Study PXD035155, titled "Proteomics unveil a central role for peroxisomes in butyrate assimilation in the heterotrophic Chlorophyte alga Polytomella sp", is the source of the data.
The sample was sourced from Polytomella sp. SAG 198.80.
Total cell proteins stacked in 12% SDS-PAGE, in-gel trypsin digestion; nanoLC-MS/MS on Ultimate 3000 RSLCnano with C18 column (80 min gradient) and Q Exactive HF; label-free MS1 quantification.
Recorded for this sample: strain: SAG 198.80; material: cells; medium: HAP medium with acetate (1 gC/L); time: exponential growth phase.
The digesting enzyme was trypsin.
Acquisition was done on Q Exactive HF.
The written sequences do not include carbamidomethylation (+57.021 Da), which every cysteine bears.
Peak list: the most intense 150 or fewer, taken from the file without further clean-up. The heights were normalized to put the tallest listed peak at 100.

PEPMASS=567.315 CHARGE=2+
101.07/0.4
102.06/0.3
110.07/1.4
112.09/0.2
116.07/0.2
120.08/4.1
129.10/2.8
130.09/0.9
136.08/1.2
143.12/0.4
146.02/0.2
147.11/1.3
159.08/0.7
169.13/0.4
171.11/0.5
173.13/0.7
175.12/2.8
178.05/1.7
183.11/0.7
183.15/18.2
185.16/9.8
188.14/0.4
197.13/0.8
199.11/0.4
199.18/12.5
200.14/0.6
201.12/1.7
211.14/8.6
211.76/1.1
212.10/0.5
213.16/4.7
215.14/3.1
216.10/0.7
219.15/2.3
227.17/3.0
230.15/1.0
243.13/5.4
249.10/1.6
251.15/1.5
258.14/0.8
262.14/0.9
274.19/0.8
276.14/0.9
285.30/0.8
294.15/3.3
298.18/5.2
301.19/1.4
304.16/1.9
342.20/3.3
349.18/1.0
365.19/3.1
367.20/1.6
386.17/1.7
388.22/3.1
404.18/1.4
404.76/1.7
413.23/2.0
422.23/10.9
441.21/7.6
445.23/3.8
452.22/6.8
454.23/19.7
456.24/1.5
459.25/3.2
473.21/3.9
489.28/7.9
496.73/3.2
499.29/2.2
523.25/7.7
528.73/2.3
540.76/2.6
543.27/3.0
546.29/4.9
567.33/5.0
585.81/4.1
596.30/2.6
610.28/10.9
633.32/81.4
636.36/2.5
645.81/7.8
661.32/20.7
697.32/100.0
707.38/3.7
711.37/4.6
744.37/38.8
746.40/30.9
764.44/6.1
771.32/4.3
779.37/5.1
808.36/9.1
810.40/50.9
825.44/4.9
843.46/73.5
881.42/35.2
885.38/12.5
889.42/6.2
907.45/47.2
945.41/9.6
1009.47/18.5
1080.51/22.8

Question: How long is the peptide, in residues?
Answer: 11 amino acid residues.

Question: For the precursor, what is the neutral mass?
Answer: Subtract 1.00728 from the m/z and multiply the result by 2: 1132.615 Da.

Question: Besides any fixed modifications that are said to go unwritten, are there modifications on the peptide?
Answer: Yes. Present: oxidation on M10.

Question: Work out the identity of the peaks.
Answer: 697.32 -> y7, 633.32 -> y7-CH4SO, 843.46 -> y9-CH4SO, 810.40 -> y8, 907.45 -> y9, 746.40 -> y8-CH4SO, 454.23 -> y9^2+, 199.18 -> a2, 422.23 -> y9-CH4SO^2+, 610.28 -> y6, 523.25 -> y5, 452.22 -> y4, 298.18 -> int(PLS), 546.29 -> y6-CH4SO, 445.23 -> y9-H2O^2+, 294.15 -> y2, 459.25 -> y5-CH4SO, 365.19 -> y3, 388.22 -> y4-CH4SO, 543.27 -> int(PLSSAS), 227.17 -> b2, 129.10 -> y1-H2O, 301.19 -> y3-CH4SO, 147.11 -> y1, 230.15 -> y2-CH4SO, 130.09 -> y1-NH3, 276.14 -> y2-H2O

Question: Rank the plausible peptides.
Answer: LIPLSSASAM(+15.99)K
Chance of being right: 0.99

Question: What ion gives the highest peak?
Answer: The m/z 697.32 peak is y7, meaning the last 7 residues (SSASAMK), charge 1+.

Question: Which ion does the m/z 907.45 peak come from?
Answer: m/z 907.45 is assigned as y9, that is, the last 9 residues (PLSSASAMK), charge 1+.